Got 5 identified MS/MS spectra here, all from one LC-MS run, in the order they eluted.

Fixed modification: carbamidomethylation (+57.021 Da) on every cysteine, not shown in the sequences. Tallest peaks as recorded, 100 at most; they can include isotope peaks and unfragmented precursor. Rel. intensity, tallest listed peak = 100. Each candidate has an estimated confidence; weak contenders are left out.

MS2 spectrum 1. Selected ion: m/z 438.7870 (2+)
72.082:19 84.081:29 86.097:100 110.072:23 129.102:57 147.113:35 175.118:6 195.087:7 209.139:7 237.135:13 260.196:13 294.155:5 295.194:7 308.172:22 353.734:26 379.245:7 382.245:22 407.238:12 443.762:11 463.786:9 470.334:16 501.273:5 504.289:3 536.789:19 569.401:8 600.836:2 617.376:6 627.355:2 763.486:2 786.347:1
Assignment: LGHVPILK (firm)
Peak annotations: 147.113 = y1+ | 260.196 = y2+ | 470.334 = y4+ | 569.401 = y5+ | 353.734 = y6++ | 763.486 = y7+ | 382.245 = y7++ | 308.172 = b3+ | 407.238 = b4+ | 504.289 = b5+ | 617.376 = b6+ | 129.102 = y1-H2O+ | 379.245 = a4+ | 195.087 = int. GH | 209.139 = int. HV-CO | 237.135 = int. HV | 294.155 = int. GHV | 72.082 = imm(V) | 84.081 = imm(K-NH3) | 86.097 = imm(L/I) | 110.072 = imm(H)

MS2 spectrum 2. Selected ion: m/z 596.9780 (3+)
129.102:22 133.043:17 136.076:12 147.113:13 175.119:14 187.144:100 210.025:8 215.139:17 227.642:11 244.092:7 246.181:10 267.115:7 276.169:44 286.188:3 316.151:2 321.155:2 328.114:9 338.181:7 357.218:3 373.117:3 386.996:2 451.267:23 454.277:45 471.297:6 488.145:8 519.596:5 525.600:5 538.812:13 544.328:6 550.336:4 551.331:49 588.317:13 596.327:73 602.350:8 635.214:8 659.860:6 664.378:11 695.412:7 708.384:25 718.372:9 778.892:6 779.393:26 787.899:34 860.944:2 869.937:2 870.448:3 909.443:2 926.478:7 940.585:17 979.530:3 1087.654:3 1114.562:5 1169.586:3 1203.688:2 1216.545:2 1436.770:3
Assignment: TICPDDFPKIDQIVK (good)
Peak annotations: 147.113 = y1+ | 246.181 = y2+ | 602.350 = y5+ | 940.585 = y8+ | 1087.654 = y9+ | 544.328 = y9++ | 787.899 = y13++ | 525.600 = y13+++ | 215.139 = b2+ | 129.102 = y1-H2O+ | 778.892 = y13-H2O++ | 779.393 = y13-NH3++ | 187.144 = a2+ | 328.114 = int. PDD | 373.117 = int. CPD | 488.145 = int. CPDD | 695.412 = int. PKIDQI | 133.043 = imm(C(cam))

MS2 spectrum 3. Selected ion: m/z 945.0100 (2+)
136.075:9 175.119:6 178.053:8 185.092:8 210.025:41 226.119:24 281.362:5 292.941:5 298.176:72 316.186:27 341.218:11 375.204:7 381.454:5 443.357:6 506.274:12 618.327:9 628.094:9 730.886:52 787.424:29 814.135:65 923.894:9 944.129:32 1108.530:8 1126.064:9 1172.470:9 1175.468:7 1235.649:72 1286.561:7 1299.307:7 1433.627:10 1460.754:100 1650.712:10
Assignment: TTILPQPELFKDMLSR (good)
Peak annotations: 175.119 = y1+ | 506.274 = y4+ | 1235.649 = y10+ | 618.327 = y10++ | 1460.754 = y12+ | 730.886 = y12++ | 787.424 = y13++ | 316.186 = b3+ | 185.092 = b2-H2O+ | 298.176 = b3-H2O+ | 226.119 = int. PQ

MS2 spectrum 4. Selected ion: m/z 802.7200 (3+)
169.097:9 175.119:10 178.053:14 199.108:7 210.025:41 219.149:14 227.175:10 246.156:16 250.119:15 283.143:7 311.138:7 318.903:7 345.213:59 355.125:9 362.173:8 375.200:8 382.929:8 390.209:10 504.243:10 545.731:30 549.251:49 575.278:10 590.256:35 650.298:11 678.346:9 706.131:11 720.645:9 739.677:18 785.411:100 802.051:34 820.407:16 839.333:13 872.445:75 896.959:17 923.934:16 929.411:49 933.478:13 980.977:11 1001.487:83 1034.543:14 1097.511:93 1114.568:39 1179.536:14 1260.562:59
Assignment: NYFNDNAPTAALLESPIAEEAR (good)
Peak annotations: 175.119 = y1+ | 246.156 = y2+ | 375.200 = y3+ | 504.243 = y4+ | 575.278 = y5+ | 785.411 = y7+ | 872.445 = y8+ | 1001.487 = y9+ | 1114.568 = y10+ | 839.333 = b7+ | 250.119 = a2+

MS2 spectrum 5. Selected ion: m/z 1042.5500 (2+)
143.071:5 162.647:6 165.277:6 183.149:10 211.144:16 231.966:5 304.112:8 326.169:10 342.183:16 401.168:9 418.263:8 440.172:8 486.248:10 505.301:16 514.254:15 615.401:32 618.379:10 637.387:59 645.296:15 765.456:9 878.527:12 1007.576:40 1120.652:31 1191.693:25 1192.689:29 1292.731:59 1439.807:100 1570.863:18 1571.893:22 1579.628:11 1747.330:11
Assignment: TSDPLMFTALELFISGTLK (firm)
Peak annotations: 418.263 = y4+ | 505.301 = y5+ | 618.379 = y6+ | 765.456 = y7+ | 878.527 = y8+ | 1007.576 = y9+ | 1120.652 = y10+ | 1191.693 = y11+ | 1292.731 = y12+ | 1439.807 = y13+ | 1570.863 = y14+ | 304.112 = b3+ | 401.168 = b4+ | 514.254 = b5+ | 645.296 = b6+ | 183.149 = int. PL-CO | 211.144 = int. PL | 326.169 = int. DPL | 342.183 = int. PLM | 1192.689 = y11+ isotope

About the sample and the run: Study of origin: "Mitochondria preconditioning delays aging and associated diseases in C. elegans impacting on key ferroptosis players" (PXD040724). Origin (species): Caenorhabditis elegans. About 4000 worms per sample lysed with a TissueLyser II, in-solution tryptic digestion, micro-SPE clean-up, LC-MS/MS on a Q Exactive. Sample conditions: material: whole worms; extract: tryptic digest of worm lysate. Proteins were proteolysed with trypsin. Instrument | Q Exactive.